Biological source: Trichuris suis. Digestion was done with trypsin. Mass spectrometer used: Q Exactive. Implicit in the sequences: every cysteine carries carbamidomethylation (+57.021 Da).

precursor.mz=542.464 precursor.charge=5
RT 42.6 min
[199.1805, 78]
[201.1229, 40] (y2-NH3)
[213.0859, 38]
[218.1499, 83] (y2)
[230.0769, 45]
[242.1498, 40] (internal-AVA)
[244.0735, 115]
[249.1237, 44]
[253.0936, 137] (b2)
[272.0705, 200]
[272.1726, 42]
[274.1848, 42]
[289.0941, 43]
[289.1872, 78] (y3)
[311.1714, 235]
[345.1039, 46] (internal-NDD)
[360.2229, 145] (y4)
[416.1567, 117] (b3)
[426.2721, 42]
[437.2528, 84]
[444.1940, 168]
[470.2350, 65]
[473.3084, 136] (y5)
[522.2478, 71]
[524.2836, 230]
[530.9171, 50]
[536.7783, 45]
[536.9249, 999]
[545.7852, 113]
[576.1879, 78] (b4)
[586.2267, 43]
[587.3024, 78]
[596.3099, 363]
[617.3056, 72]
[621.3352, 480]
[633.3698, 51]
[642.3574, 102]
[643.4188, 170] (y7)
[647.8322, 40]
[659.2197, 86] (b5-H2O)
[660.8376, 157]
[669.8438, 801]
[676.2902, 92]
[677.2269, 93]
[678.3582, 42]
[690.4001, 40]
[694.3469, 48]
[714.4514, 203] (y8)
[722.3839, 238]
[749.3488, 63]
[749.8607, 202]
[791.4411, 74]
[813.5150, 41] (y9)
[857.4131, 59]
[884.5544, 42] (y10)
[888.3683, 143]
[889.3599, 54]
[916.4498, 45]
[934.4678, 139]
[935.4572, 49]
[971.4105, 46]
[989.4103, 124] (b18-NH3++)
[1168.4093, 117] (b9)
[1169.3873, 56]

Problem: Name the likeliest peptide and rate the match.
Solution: DHYCTFNDDIQGTASVAVAGLLAAAK (secure)

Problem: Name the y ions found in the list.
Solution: y2, y3, y4, y5, y7, y8, y9 and y10.

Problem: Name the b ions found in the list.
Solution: b2, b3, b4 and b9.

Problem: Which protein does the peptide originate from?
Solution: Malic enzyme (M514_03287, A0A085NL52), residues 290 to 315 (other genes whose proteins hold it: 1).